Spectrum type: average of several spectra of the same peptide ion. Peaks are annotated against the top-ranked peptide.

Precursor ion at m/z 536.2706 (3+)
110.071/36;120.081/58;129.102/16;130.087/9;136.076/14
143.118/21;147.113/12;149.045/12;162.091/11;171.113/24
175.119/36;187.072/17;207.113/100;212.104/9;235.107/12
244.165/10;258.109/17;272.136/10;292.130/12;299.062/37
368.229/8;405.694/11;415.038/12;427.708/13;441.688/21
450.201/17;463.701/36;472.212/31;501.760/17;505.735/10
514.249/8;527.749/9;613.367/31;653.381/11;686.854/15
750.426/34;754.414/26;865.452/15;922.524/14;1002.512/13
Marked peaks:
m/z 175.119: y1 +R
m/z 613.367: y5
m/z 750.426: y6 +H
m/z 865.452: y7 +D
m/z 1002.512: y8 +H
m/z 501.760: y8++
m/z 686.854: y12++
m/z 235.107: b2 +SF
m/z 292.130: b3 +G
m/z 207.113: a2
m/z 187.072: int. GE
m/z 258.109: int. GEA
m/z 110.071: imm H
m/z 120.081: imm F
Sequence: SFGEAIHDHPELVR
Estimated confidence: confident, 99%
Other possibilities: none in contention
Formula: C71H107N21O22; Matched intensity: 50%; Source protein: Iron-sulfur cluster assembly protein SufB (sufB, P77522); Species: Escherichia coli; Order not fixed by the main ion series: S1-F2, E4-I6, P10-V13

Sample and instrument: Species of origin: Escherichia coli. Spectra were acquired by HCD fragmentation.